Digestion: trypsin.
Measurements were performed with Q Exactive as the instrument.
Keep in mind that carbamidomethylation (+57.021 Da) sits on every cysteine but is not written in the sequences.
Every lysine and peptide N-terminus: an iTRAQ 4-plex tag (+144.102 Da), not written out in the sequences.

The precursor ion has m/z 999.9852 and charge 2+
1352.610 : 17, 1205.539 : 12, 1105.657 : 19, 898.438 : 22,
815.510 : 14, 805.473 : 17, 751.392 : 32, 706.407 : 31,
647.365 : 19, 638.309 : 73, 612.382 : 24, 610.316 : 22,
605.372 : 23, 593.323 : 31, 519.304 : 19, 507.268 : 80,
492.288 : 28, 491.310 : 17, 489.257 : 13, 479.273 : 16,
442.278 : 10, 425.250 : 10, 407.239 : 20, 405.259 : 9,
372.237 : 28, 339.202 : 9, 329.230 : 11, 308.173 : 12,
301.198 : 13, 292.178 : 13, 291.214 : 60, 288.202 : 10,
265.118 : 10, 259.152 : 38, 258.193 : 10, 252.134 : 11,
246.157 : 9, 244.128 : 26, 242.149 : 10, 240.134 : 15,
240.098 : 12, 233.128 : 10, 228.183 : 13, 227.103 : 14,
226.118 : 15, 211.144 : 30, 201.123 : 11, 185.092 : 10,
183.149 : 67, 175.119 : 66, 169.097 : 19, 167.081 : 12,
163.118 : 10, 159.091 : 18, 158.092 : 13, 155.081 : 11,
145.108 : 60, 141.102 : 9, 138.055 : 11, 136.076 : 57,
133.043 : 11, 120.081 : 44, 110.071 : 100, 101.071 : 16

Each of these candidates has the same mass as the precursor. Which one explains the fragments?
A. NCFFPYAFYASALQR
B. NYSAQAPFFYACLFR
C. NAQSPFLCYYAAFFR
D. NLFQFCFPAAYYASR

Candidate D.

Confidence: near certain, 99%
Annotated peaks: 175.119 [y1] | 145.108 [whole tag] | 136.076 [immonium Y] | 120.081 [immonium F] | 259.152 [b1] | 372.237 [b2] | 898.438 [y8] | 647.365 [b4] | 519.304 [b3] | 1352.610 [y11] | 491.310 [a3] | 101.071 [immonium Q] | 240.134 [internal-PAA] | 158.092 [y1-NH3] | 1205.539 [y10] | 133.043 [immonium C(cam)]